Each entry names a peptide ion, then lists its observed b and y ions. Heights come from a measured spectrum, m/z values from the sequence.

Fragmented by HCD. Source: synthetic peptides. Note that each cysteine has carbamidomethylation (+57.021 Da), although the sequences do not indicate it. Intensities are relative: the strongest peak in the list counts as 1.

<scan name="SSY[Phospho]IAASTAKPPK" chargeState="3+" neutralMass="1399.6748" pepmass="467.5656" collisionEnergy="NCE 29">
<mz>147.11 175.07 244.17 270.68 321.20 341.22 364.72 400.24 418.10 435.76 469.31 492.30 531.19 540.35 602.22 613.81 641.40 657.33 673.26 728.43 799.47 870.50</mz>
<intensity>0.230 0.180 0.150 0.020 0.110 1.000 0.130 0.120 0.270 0.190 0.150 0.170 0.240 0.210 0.310 0.160 0.240 0.060 0.070 0.320 0.170 0.160</intensity>
<ann>"y1" "b2" "y2" "y5++" "y6++" "y3" "y7++" "y8++" "b3" "y9++" "y4" "y10++" "b4" "y5" "b5" "y11++" "y6" "y12++" "b6" "y7" "y8" "y9"</ann>
</scan>

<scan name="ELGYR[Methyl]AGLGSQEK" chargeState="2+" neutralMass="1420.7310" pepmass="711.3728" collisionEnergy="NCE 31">
<mz>147.11 243.13 276.16 300.16 404.21 491.25 548.27 561.80 573.80 590.31 633.34 646.85 718.37 761.39 789.41 874.48 931.50 1018.53 1146.59 1179.61 1275.63</mz>
<intensity>0.760 0.100 0.520 0.090 0.080 0.160 0.320 0.070 0.060 0.410 0.090 0.810 0.190 0.200 0.400 0.430 0.350 0.580 0.960 0.260 1.000</intensity>
<ann>"y1" "b2" "y2" "b3" "y3" "y4" "y5" "y10++" "b11++" "y11++" "b5" "y12++" "y7" "b7" "y8" "b8" "b9" "b10" "b11" "y11" "b12"</ann>
</scan>

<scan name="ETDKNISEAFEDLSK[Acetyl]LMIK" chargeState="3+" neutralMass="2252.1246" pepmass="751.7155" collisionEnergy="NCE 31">
<mz>147.11 260.20 391.24 459.21 494.73 504.32 674.43 701.35 761.46 874.54 917.42 988.46 989.57 1118.61 1265.68 1379.60</mz>
<intensity>0.410 0.280 0.310 0.170 0.100 0.290 0.290 0.090 1.000 0.330 0.180 0.410 0.770 0.510 0.180 0.100</intensity>
<ann>"y1" "y2" "y3" "b8++" "b9++" "y4" "y5" "b6" "y6" "y7" "b8" "b9" "y8" "y9" "y10" "b12"</ann>
</scan>

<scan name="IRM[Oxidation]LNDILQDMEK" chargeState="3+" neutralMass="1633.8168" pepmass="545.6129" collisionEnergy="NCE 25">
<mz>147.11 322.68 380.19 382.19 407.20 436.74 493.28 522.22 530.31 644.35 650.28 759.38 763.37 872.47 876.45 991.48</mz>
<intensity>0.082 0.061 0.469 0.143 0.041 0.102 0.041 0.163 0.082 0.082 0.449 0.714 1.000 0.306 0.061 0.061</intensity>
<ann>"y1" "b5++" "b6++" "y6++" "y3" "b7++" "b8++" "y4" "b4" "b5" "y5" "b6" "y6" "b7" "y7" "y8"</ann>
</scan>

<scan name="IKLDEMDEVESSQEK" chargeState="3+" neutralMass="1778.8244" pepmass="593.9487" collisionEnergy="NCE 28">
<mz>147.11 242.19 276.16 289.64 354.16 355.27 403.70 404.21 423.21 470.30 487.73 491.25 537.26 578.28 599.34 601.78 645.30 707.32 730.38 806.39 833.88 845.41 935.43 974.45 1050.46 1073.52</mz>
<intensity>0.050 0.070 0.080 0.020 0.020 0.020 0.060 0.040 0.070 0.050 0.100 0.170 0.020 0.650 0.070 0.020 0.020 1.000 0.080 0.220 0.020 0.170 0.050 0.500 0.040 0.120</intensity>
<ann>"y1" "b2" "y2" "y5++" "y6++" "b3" "y7++" "y3" "b7++" "b4" "b8++" "y4" "b9++" "y5" "b5" "b10++" "b11++" "y6" "b6" "y7" "y14++" "b7" "y8" "b8" "y9" "b9"</ann>
</scan>

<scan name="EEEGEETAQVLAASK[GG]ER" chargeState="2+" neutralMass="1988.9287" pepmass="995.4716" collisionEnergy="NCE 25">
<mz>175.12 259.09 304.16 388.14 445.16 546.30 574.20 633.33 644.35 703.24 704.37 708.88 773.40 775.41 801.91 804.29 866.43 875.33 888.49 930.95 987.56 1003.39 1102.45 1115.62 1186.65 1215.54 1286.57 1287.70 1357.61 1416.74 1444.64 1545.79 1602.81 1815.82</mz>
<intensity>0.060 0.070 0.080 0.050 0.060 0.110 0.120 0.420 0.010 0.110 0.590 0.050 0.020 0.810 0.120 0.110 0.200 0.130 1.000 0.040 0.550 0.190 0.280 0.590 0.430 0.160 0.100 0.400 0.070 0.220 0.020 0.030 0.050 0.020</intensity>
<ann>"y1" "b2" "y2" "b3" "b4" "y3" "b5" "y4" "y11++" "b6" "y5" "y12++" "y13++" "y6" "y14++" "b7" "y15++" "b8" "y7" "y16++" "y8" "b9" "b10" "y9" "y10" "b11" "b12" "y11" "b13" "y12" "b14" "y13" "y14" "b16"</ann>
</scan>

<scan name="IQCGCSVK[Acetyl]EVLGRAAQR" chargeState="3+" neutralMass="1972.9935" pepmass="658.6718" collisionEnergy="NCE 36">
<mz>175.12 242.15 435.77 500.29 585.34 634.88 678.39 758.41 786.92 866.93 930.96</mz>
<intensity>0.120 0.190 0.050 0.030 0.150 0.090 0.210 0.150 0.460 1.000 0.090</intensity>
<ann>"y1" "b2" "y8++" "y9++" "y10++" "y11++" "y12++" "y13++" "y14++" "y15++" "y16++"</ann>
</scan>

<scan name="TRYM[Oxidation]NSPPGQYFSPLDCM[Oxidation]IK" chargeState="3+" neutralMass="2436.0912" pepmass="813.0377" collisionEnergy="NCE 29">
<mz>147.11 258.16 260.20 385.17 433.69 446.72 482.22 490.23 510.73 567.26 568.25 574.76 656.29 682.30 729.83 769.33 773.34 786.37 795.37 834.89 866.38 892.43 979.46 1020.46 1126.53 1148.52 1289.59 1311.58 1458.65 1545.68 1571.72</mz>
<intensity>0.110 0.080 0.040 0.130 0.110 0.420 0.060 0.150 0.070 0.250 0.120 0.340 0.420 0.350 0.150 0.790 0.130 0.060 0.270 0.280 0.030 1.000 0.770 0.150 0.410 0.460 0.170 0.150 0.050 0.070 0.050</intensity>
<ann>"y1" "b2" "y2" "b6++" "b7++" "y7++" "b8++" "y8++" "b9++" "y4" "b4" "b10++" "b11++" "b5" "b12++" "b6" "b13++" "y13++" "y6" "y14++" "b7" "y7" "y8" "b9" "y9" "b10" "y10" "b11" "b12" "b13" "y13"</ann>
</scan>

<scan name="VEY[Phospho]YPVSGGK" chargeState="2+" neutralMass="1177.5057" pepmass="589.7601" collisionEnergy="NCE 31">
<mz>147.11 204.13 229.12 261.16 348.19 447.26 472.15 540.23 544.31 635.21 707.37 732.26 831.33 950.40 1079.44</mz>
<intensity>0.030 0.050 0.450 0.190 0.720 0.080 0.460 0.090 1.000 0.060 0.400 0.030 0.010 0.740 0.230</intensity>
<ann>"y1" "y2" "b2" "y3" "y4" "y5" "b3" "y9++" "y6" "b4" "y7" "b5" "b6" "y8" "y9"</ann>
</scan>

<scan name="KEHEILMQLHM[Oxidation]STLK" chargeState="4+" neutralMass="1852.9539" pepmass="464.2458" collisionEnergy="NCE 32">
<mz>147.11 198.11 258.14 260.20 262.63 319.17 361.24 366.69 375.71 395.20 423.23 441.23 444.25 448.28 469.57 487.26 505.26 524.25 552.78 569.96 595.31 609.32 630.33 637.33 665.86 732.37 750.41 845.45 881.45 973.51</mz>
<intensity>0.909 0.052 0.078 0.273 0.363 0.208 0.065 0.182 0.286 0.584 0.221 0.078 0.519 0.299 0.052 0.156 0.065 0.779 1.000 0.130 0.493 0.597 0.078 0.558 0.052 0.558 0.169 0.416 0.078 0.208</intensity>
<ann>"y1" "b3++" "b2" "y2" "b4++" "b5++" "y3" "y6++" "b6++" "b3" "y7++" "b7++" "y11+++" "y4" "b11+++" "y8++" "b8++" "b4" "y9++" "b14+++" "y5" "y10++" "b10++" "b5" "y11++" "y6" "b6" "y7" "b7" "y8"</ann>
</scan>